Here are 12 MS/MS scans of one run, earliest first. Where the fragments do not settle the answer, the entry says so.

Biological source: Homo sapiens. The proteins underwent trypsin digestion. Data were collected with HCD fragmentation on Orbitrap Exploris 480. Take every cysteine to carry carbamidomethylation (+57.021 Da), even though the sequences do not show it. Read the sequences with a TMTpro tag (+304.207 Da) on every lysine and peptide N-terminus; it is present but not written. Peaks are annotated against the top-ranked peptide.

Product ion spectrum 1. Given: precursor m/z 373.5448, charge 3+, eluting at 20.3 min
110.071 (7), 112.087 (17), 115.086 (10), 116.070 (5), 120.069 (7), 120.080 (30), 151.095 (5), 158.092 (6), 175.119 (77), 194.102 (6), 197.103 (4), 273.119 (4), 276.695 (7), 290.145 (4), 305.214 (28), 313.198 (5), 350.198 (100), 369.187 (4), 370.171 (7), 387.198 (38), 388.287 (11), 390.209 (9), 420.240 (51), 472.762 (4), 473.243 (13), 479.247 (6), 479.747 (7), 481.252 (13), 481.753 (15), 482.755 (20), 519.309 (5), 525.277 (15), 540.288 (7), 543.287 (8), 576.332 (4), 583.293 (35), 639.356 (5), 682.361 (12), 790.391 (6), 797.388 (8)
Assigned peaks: y1 175.119, y2 290.145, y3 387.198, y3 2+ 194.102, y6 2+ 350.198, b1 420.240, b2 519.309, b3 576.332, b6 2+ 472.762, y1-NH3 158.092, y2-NH3 273.119, y3-H2O 369.187, y3-NH3 370.171, y5-NH3 583.293, y6-NH3 682.361, int VGR 313.198, Imm-R-NH3 112.087, cleaved tag 305.214
Match: DVGRPDR (0.99)
Elemental formula: C40[13C]7H80N14[15N]2O15
Residues the ladder does not order: none

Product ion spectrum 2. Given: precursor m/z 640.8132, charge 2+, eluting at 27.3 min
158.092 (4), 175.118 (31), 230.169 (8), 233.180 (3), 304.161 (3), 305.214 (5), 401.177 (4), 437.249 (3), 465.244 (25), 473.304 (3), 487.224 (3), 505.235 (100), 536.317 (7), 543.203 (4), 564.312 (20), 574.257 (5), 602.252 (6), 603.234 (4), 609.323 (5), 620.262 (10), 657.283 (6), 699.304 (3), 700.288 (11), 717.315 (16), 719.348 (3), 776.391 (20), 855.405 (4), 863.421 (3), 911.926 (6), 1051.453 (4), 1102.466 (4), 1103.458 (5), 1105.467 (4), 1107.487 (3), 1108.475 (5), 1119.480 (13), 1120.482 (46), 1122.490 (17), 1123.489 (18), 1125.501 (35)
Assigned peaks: y1 175.118, y2 304.161, y4 505.235, y5 620.262, y6 717.315, b1 465.244, b2 564.312, b4 776.391, b5 863.421, y1-NH3 158.092, y3-NH3 401.177, y4-H2O 487.224, y5-H2O 602.252, y5-NH3 603.234, y6-H2O 699.304, y6-NH3 700.288, a1 437.249, a2 536.317, int PN[+0.9840]SNE 543.203, cleaved tag 305.214
Match: CVPN[+0.9840]SNER (0.99)
Elemental formula: C45[13C]7H86N14[15N]2O19S
Residues the ladder does not order: none

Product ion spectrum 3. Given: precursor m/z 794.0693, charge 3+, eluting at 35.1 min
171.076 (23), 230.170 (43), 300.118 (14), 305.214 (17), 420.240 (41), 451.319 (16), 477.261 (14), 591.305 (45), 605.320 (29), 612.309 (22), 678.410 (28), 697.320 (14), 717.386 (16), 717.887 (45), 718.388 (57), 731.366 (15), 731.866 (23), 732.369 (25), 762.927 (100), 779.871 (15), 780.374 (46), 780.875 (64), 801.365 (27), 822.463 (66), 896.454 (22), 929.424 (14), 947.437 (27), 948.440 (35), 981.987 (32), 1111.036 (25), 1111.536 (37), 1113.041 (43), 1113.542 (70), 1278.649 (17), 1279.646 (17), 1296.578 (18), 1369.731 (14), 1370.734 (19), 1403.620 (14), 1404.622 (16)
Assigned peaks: y1 451.319, y4 678.410, y6 822.463, y12 2+ 717.386, b1 420.240, b2 477.261, b3 591.305, b7 947.437, b13 2+ 779.871, b7-H2O 929.424, cleaved tag 305.214
Match: DGNPGSDGLP[+15.9949]GRDGSP[+15.9949]GGK (0.35)

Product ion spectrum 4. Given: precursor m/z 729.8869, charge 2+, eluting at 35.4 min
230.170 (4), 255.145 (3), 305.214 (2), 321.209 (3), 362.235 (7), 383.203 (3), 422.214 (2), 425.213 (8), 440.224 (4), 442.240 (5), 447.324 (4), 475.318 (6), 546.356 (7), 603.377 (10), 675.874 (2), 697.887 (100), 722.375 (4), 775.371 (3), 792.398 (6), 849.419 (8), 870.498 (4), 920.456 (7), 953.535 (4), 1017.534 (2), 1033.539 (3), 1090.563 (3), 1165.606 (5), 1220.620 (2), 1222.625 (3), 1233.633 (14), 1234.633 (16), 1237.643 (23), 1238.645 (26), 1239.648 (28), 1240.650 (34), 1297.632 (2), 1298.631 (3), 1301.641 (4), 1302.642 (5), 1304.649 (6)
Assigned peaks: y4 442.240, b1 362.235, b2 475.318, b3 546.356, b4 603.377, b7 870.498, b8 1017.534, y2-NH3 255.145, y4-NH3 425.213, y8-CH4SO 792.398, y9-CH4SO 849.419, y10-CH4SO 920.456, y11-CH4SO 1033.539, b8-CH4SO 953.535, a2 447.324, precursor-CH4SO 2+ 697.887, cleaved tag 305.214
Match: GLAGPP[+15.9949]GM[+15.9949]P[+15.9949]GPR (0.35)

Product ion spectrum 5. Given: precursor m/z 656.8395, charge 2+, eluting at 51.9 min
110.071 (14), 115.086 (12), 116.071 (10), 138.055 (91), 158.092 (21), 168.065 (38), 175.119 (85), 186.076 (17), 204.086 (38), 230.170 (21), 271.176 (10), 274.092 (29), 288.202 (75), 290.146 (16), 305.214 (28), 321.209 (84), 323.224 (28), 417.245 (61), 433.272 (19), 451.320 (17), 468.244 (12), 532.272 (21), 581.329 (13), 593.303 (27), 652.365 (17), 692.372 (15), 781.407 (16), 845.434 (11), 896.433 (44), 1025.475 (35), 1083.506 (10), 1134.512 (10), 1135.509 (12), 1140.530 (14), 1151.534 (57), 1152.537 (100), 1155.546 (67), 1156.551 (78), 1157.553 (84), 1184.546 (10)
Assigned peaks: y1 175.119, y2 288.202, y3 417.245, y4 532.272, y7 845.434, b1 468.244, b2 581.329, b3 652.365, b4 781.407, b5 896.433, b6 1025.475, y1-NH3 158.092, y2-NH3 271.176, cleaved tag 305.214
Match: M[+31.9898]LAEDELR (0.90)
Elemental formula: C48[13C]7H94N12[15N]2O20S
Residues the ladder does not order: none

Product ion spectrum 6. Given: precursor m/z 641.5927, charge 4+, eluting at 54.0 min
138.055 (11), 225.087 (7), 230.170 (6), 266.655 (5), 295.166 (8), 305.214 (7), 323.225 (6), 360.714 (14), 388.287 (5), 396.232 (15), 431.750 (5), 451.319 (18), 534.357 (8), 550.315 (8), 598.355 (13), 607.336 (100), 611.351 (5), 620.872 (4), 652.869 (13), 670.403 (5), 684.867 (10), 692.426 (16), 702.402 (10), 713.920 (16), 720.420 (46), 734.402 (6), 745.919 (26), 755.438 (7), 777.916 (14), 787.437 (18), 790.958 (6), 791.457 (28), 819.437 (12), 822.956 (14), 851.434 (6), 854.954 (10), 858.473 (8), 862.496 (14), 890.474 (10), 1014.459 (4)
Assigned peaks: y1 451.319, y2 598.355, y7 2+ 611.351, y11 2+ 851.434, b3 550.315, b4 607.336, b5 720.420, b6 791.457, b7 862.496, y2-CH4SO 534.357, y11-CH4SO 2+ 819.437, a5 692.426, cleaved tag 305.214
Match: SGTGIAAMSVM[+31.9898]RPEQIM[+15.9949]K (0.20); SGTGIAAM[+31.9898]SVMRPEQIM[+15.9949]K (0.15)
The site of the modification is ambiguous.

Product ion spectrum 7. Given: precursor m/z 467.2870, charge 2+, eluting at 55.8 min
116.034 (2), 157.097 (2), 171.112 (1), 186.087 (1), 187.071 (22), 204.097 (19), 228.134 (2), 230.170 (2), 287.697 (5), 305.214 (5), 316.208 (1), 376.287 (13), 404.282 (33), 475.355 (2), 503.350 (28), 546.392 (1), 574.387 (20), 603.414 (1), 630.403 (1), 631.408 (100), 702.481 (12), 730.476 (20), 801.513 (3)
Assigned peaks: y2 204.097, b1 404.282, b2 503.350, b3 574.387, b4 631.408, b5 730.476, b6 801.513, y1-NH3 116.034, y2-H2O 186.087, y2-NH3 187.071, a1 376.287, a2 475.355, a3 546.392, a4 603.414, a5 702.481, int GV 157.097, int VA 171.112, int VAG 228.134, cleaved tag 305.214
Match: VVAGVAN (0.99)
Elemental formula: C35[13C]7H73N9[15N]2O12
Residues the ladder does not order: none

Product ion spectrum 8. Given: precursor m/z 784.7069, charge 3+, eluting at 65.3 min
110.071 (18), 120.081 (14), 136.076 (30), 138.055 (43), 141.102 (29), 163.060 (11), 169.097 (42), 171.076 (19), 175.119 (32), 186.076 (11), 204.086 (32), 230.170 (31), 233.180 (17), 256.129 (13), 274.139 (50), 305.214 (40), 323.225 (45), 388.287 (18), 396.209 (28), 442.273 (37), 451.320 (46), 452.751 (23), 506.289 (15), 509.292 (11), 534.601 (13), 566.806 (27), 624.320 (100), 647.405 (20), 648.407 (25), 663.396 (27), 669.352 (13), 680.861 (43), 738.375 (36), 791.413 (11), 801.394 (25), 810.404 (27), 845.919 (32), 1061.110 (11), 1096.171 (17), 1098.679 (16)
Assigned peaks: y3 274.139, b1 442.273, b4 791.413, b4 2+ 396.209, b5 2+ 452.751, b6 2+ 509.292, b7 2+ 566.806, b8 2+ 624.320, b9 2+ 680.861, b10 2+ 738.375, b12 2+ 810.404, b13 2+ 845.919, y3-H2O 256.129, b12-H2O 2+ 801.394, int PA-CO 141.102, int PA 169.097, Imm-H 110.071, cleaved tag 305.214
Match: HPHDIIDDIN[+0.9840]SGAVECPAS (0.99)
Elemental formula: C93[13C]7H155N25[15N]2O36S
Residues the ladder does not order: P2-D4, S11-G12, V14-C16, P17-S19

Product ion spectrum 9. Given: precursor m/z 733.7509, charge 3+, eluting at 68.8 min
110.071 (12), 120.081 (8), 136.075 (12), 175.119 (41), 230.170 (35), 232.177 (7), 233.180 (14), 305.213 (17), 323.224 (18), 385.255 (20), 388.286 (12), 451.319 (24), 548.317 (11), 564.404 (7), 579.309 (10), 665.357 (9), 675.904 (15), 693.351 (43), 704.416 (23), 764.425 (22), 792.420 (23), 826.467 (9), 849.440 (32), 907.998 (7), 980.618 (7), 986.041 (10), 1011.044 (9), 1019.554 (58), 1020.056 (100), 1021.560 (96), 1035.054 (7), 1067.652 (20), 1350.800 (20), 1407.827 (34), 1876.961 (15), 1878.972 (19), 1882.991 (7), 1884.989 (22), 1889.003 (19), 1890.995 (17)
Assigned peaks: y1 175.119, y3 385.255, y4 548.317, y5 980.618, y6 1067.652, y9 1350.800, y9 2+ 675.904, y10 1407.827, y10 2+ 704.416, b2 579.309, b3 693.351, b4 792.420, b5 849.440, b10 2+ 826.467, b11 2+ 907.998, a3 665.357, a4 764.425, Imm-Y 136.075, cleaved tag 305.213
Match: Q[-17.0265]YNVGPSVSKYPLR (0.70)

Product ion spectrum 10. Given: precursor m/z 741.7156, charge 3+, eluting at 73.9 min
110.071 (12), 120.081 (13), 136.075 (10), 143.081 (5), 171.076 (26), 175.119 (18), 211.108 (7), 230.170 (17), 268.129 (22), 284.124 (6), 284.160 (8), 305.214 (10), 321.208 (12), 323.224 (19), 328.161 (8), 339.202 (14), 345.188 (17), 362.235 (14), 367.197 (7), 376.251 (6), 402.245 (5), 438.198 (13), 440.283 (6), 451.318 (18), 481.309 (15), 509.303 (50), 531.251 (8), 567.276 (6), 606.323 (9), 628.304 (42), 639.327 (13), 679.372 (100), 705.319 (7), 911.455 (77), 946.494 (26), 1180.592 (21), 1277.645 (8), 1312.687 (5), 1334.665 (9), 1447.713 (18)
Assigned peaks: y1 175.119, y3 345.188, y5 531.251, y6 628.304, y9 911.455, y12 1180.592, y13 1277.645, y13 2+ 639.327, y14 1334.665, y15 1447.713, b1 362.235, b2 509.303, b4 679.372, b7 946.494, b11 1312.687, y3-NH3 328.161, a2 481.309, int P[+15.9949]G-CO 143.081, int P[+15.9949]G 171.076, int PP[+15.9949] 211.108, int P[+15.9949]GP 268.129, int PGE 284.124, int P[+15.9949]GL 284.160, int PP[+15.9949]GV 367.197, int P[+15.9949]GPP[+15.9949]G 438.198, int P[+15.9949]GLPGE 567.276, Imm-F 120.081, cleaved tag 305.214
Match: GFP[+15.9949]GPP[+15.9949]GPP[+15.9949]GVP[+15.9949]GLPGEP[+15.9949]GR (0.70)

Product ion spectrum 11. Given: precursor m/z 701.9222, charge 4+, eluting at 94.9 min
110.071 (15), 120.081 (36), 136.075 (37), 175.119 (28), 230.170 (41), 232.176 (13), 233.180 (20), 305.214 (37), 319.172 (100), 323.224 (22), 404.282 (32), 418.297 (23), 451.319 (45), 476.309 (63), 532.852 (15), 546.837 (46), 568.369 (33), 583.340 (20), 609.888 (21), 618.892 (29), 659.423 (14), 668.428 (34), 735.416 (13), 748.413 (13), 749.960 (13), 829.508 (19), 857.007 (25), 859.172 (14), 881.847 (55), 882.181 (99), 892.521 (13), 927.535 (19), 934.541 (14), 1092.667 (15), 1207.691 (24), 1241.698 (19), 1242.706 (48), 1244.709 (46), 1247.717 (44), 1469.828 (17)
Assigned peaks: none made
Match: no confident match

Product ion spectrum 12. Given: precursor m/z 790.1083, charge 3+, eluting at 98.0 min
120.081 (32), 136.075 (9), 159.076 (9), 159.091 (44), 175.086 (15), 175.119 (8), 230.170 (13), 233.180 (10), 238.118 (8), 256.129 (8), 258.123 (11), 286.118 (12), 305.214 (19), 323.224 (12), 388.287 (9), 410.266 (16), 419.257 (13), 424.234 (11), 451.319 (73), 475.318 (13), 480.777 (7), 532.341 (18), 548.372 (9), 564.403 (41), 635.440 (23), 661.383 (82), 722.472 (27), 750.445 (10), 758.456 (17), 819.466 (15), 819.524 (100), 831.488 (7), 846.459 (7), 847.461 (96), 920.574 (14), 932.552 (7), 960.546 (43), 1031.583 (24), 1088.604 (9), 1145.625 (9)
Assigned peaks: none made
Match: no confident match